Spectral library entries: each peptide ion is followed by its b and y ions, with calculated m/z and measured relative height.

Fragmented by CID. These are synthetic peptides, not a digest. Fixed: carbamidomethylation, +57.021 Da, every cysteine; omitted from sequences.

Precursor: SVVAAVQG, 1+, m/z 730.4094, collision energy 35
286.176 40 <b3>
303.166 20 <y3>
357.213 40 <b4>
374.203 30 <y4>
428.250 330 <b5>
445.241 60 <y5>
527.319 999 <b6>
544.309 90 <y6>
655.377 569 <b7>

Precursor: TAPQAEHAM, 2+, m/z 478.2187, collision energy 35
173.092 30 <b2>
392.176 999 <y7^2>
469.241 50 <b5>
558.234 10 <y5>
783.345 120 <y7>

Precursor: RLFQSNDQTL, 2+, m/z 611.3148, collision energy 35
233.150 100 <y2>
270.192 30 <b2>
361.208 20 <y3>
417.261 80 <b3>
431.214 20 <b7^2>
476.235 290 <y4>
495.244 40 <b8^2>
545.319 999 <b4>
590.278 80 <y5>
632.352 20 <b5>
677.310 80 <y6>
746.394 50 <b6>
805.369 30 <y7>
861.421 60 <b7>
952.437 50 <y8>
989.480 220 <b8>
1090.528 30 <b9>

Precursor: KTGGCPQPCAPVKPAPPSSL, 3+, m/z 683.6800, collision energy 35
219.134 30 <y2>
344.193 30 <b4>
365.171 20 <b7^2>
403.219 30 <y4>
493.713 60 <b9^2>
496.792 270 <y10^2>
500.271 460 <y5>
504.223 70 <b5>
529.231 420 <b10^2>
532.311 30 <y11^2>
577.758 30 <b11^2>
601.276 60 <b6>
612.326 10 <y12^2>
627.292 230 <b12^2>
660.853 300 <y13^2>
668.361 50 <y7>
691.339 20 <b13^2>
729.335 190 <b7>
739.866 10 <b14^2>
773.408 20 <y15^2>
775.384 999 <b15^2>
796.456 70 <y8>
823.911 180 <b16^2>
872.437 20 <b17^2>
915.953 360 <b18^2>
959.469 130 <b19^2>
960.969 100 <y19^2>
986.418 20 <b9>
992.578 360 <y10>
1057.455 160 <b10>
1063.615 70 <y11>
1253.577 30 <b12>
1320.698 20 <y13>

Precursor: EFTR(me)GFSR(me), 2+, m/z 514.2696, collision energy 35
189.135 160 <y1>
240.632 30 <y4^2>
276.167 80 <y2>
277.118 30 <b2>
325.690 30 <y5^2>
376.214 70 <y6^2>
378.166 10 <b3>
420.206 30 <b7^2>
423.235 90 <y3>
449.748 999 <y7^2>
480.257 629 <y4>
548.283 70 <b4>
605.304 20 <b5>
752.373 70 <b6>
839.405 230 <b7>
898.489 10 <y7>

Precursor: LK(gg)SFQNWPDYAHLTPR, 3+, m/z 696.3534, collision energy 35
243.655 50 <y4^2>
272.172 100 <y2>
295.668 40 <b4^2>
312.185 90 <y5^2>
347.703 90 <y6^2>
356.229 270 <b2>
359.698 20 <b5^2>
373.219 210 <y3>
416.719 70 <b6^2>
429.235 250 <y7^2>
443.261 90 <b3>
486.303 190 <y4>
486.749 310 <y8^2>
509.759 110 <b7^2>
535.275 679 <y9^2>
558.285 150 <b8^2>
590.330 80 <b4>
615.799 140 <b9^2>
623.362 400 <y5>
628.315 360 <y10^2>
685.336 250 <y11^2>
718.388 100 <b5>
749.365 160 <y12^2>
801.378 360 <b12^2>
822.900 230 <y13^2>
832.431 350 <b6>
857.463 410 <y7>
857.920 270 <b13^2>
866.416 999 <y14^2>
908.444 180 <b14^2>
956.971 90 <b15^2>
972.490 110 <y8>
987.484 40 <y15^2>
1018.510 220 <b7>
1069.542 559 <y9>
1115.563 20 <b8>
1230.590 60 <b9>
1255.622 20 <y10>
1369.665 10 <y11>
1393.654 10 <b10>
1464.691 20 <b11>

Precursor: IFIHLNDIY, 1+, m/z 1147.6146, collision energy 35
511.303 130 <b4>
624.387 190 <b5>
738.430 90 <b6>
774.378 160 <y6>
853.457 559 <b7>
887.462 70 <y7>
966.541 999 <b8>
1034.531 10 <y8>

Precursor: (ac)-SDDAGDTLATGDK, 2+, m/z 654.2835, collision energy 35
245.077 30 <b2>
262.140 40 <y2>
302.669 90 <y6^2>
319.161 220 <y3>
353.193 10 <y7^2>
360.104 330 <b3>
420.209 699 <y4>
431.141 430 <b4>
439.217 310 <y9^2>
474.735 20 <y10^2>
488.162 170 <b5>
491.246 639 <y5>
532.249 609 <y11^2>
589.762 330 <y12^2>
603.189 130 <b6>
604.330 290 <y6>
704.237 310 <b7>
705.378 410 <y7>
817.321 310 <b8>
820.405 240 <y8>
877.426 999 <y9>
888.358 579 <b9>
948.463 160 <y10>
989.406 320 <b10>
1046.427 60 <b11>
1063.490 60 <y11>
1161.454 80 <b12>
1178.517 10 <y12>

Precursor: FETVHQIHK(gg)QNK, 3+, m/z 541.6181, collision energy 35
261.156 20 <y2>
277.118 110 <b2>
378.166 20 <b3>
384.709 20 <y5^2>
441.251 10 <y6^2>
496.751 40 <b8^2>
505.281 20 <y7^2>
573.810 160 <y8^2>
614.293 20 <b5>
617.820 20 <b9^2>
623.344 90 <y9^2>
631.352 30 <y4>
673.868 999 <y10^2>
681.849 40 <b10^2>
738.389 70 <y11^2>
738.871 60 <b11^2>
768.411 20 <y5>
881.495 10 <y6>

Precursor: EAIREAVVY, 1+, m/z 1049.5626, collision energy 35
470.272 190 <b4>
599.315 140 <b5>
670.352 120 <b6>
736.399 80 <y6>
769.420 440 <b7>
849.483 90 <y7>
868.489 999 <b8>
920.520 819 <y8>

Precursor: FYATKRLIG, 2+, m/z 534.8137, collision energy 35
189.123 30 <y2>
293.705 20 <y5^2>
311.139 340 <b2>
344.229 60 <y6^2>
379.748 579 <y7^2>
382.176 110 <b3>
384.214 20 <b6^2>
440.756 80 <b7^2>
458.309 150 <y4>
461.279 519 <y8^2>
483.224 410 <b4>
497.298 390 <b8^2>
586.404 210 <y5>
611.319 20 <b5>
687.451 440 <y6>
758.488 999 <y7>
767.420 40 <b6>
880.504 40 <b7>
921.552 30 <y8>

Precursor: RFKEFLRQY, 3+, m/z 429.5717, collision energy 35
182.081 174 <y1>
216.640 65 <b3^2>
233.624 130 <y3^2>
281.161 586 <b4^2>
290.166 109 <y4^2>
304.177 413 <b2>
310.140 43 <y2>
354.695 369 <b5^2>
363.700 326 <y5^2>
411.237 239 <b6^2>
432.272 130 <b3>
466.241 977 <y3>
489.288 456 <b7^2>
492.269 43 <y7^2>
553.317 869 <b8^2>
561.314 434 <b4>
565.803 43 <y8^2>
579.325 999 <y4>
708.383 43 <b5>
726.393 739 <y5>
855.436 109 <y6>